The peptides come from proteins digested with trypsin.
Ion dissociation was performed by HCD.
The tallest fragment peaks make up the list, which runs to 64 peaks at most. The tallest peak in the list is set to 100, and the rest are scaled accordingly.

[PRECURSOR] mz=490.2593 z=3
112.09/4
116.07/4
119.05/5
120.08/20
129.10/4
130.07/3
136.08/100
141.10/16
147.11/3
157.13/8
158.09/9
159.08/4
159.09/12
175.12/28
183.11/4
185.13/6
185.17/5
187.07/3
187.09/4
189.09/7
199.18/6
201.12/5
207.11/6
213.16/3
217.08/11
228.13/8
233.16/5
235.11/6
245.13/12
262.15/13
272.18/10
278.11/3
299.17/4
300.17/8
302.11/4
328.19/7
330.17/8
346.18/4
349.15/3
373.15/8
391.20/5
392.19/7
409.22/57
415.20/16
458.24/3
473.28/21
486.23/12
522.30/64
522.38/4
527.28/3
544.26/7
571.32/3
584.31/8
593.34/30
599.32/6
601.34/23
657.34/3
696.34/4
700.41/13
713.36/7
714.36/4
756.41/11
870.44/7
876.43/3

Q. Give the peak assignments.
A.
y1	175.12
y2	262.15
y3	409.22
y4	522.30
y5	593.34
y6	756.41
y7	870.44
b3	415.20
b4	486.23
b5	599.32
b6	713.36
b7	876.43
y1-NH3	158.09
y2-NH3	245.13
y3-NH3	392.19
b6-NH3	696.34
a2	272.18
a4	458.24
a5	571.32
int(AL-CO)	157.13
int(DA-CO)	159.08
int(AL)	185.13
int(DA)	187.07
int(YA-CO)	207.11
int(LN)	228.13
int(YA)	235.11
int(NY)	278.11
int(ALN)	299.17
int(WD)	302.11
int(NYA)	349.15
int(WDA)	373.15
immonium R-NH3	112.09
immonium F	120.08
immonium Y	136.08
immonium W	159.09

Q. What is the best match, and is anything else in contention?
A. LWDALNYAIFSR (99%)
Further peaks fit a co-eluting peptide: SEIVDILVQGLQR (3+, m/z 490.62): b2 217.08, b3 330.17, y4 473.28, b5 544.26, y5 601.34, y6 700.41